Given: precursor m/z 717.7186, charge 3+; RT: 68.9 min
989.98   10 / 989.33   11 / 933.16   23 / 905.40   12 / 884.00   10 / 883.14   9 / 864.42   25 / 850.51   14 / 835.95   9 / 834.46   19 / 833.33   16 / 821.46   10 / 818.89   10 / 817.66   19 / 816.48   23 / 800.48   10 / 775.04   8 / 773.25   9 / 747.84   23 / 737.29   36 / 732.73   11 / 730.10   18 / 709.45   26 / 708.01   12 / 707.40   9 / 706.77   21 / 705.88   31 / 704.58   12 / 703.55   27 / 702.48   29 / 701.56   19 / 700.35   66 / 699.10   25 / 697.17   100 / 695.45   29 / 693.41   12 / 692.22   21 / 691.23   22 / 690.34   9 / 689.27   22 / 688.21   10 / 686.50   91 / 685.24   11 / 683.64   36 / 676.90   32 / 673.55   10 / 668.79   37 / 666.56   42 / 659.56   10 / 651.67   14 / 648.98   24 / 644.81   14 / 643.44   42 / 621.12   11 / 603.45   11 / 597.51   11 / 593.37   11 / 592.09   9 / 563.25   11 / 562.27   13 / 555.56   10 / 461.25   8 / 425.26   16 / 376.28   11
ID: (tmt)-IFVGGIK(ac)EDTEEHHLR - uncertain, 50% or (tmt)-LFVGGIK(ac)EDTEEHHLR - uncertain, 50%
The sequence fits with Ile and with Leu.
Measured neutral mass: 2150.134 Da
Assignments for the first candidate: 666.56 = b_10++; 668.79 = y_10++; 816.48 = b_6; 691.23 = y_5; 425.26 = y_3; 562.27 = y_4; 989.33 = b_15++

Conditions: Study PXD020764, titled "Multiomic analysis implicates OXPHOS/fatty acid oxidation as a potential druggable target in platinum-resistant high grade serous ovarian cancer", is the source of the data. This sample is of Homo sapiens origin. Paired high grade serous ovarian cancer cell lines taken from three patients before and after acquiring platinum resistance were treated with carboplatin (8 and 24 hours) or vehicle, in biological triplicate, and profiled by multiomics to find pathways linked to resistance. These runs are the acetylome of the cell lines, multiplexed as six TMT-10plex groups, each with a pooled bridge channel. Sample conditions: material: cells; health: high grade serous ovarian cancer; extract: acetyl-lysine peptide enrichment (acetylome); multiplexed conditions: cell line pairs (platinum-sensitive and resistant), carboplatin 8 h, 24 h or vehicle, plus bridge channel. Peptides were generated by digestion with trypsin. Setup: Orbitrap Fusion, CID. Fragment masses are of low resolution, good to about 0.5 m/z.